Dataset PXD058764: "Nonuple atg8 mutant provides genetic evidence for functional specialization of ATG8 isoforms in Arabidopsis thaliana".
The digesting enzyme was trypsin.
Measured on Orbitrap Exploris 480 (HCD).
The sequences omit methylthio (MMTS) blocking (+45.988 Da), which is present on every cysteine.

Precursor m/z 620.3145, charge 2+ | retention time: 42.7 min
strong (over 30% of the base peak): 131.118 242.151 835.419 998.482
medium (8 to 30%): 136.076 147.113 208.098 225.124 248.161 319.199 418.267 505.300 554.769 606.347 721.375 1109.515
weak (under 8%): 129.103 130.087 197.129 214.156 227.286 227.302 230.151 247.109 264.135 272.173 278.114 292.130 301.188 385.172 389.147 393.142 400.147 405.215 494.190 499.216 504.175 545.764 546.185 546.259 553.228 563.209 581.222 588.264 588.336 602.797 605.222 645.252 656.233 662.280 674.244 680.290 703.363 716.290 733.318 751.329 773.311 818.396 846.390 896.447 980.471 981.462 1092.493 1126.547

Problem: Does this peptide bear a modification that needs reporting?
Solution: No, none to report.

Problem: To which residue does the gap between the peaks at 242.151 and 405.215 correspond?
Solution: The spacing of 163.064 matches tyrosine (Y), whose residue mass is 163.063.

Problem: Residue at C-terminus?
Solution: Lysine (K)

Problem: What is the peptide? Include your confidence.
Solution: LQYNDTSVATK, probability 0.99

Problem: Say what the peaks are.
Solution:
- 129.103: y1-H2O
- 130.087: y1-NH3
- 136.076: imm Y
- 147.113: y1
- 214.156: a2
- 225.124: b2-NH3
- 230.151: y2-H2O
- 242.151: b2
- 248.161: y2
- 264.135: internal QY-CO
- 278.114: internal YN
- 292.130: internal QY
- 301.188: y3-H2O
- 319.199: y3
- 393.142: internal YND
- 405.215: b3
- 418.267: y4
- 494.190: internal YNDT
- 505.300: y5
- 554.769: y10-H2O^2
- 588.336: y6-H2O
- 606.347: y6
- 703.363: y7-H2O
- 721.375: y7
- 818.396: y8-NH3
- 835.419: y8
- 980.471: y9-H2O
- 981.462: y9-NH3
- 998.482: y9
- 1109.515: y10-NH3
- 1126.547: y10

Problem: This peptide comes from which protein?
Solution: Ubiquitin C-terminal hydrolase 12 (UBP12, Q9FPT1), residues 253 to 263 (shared; other genes: 6).

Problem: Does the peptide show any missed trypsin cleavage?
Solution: None present.

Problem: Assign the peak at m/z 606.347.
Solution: What appears at m/z 606.347 is y6, namely the last 6 residues (TSVATK), charge 1+.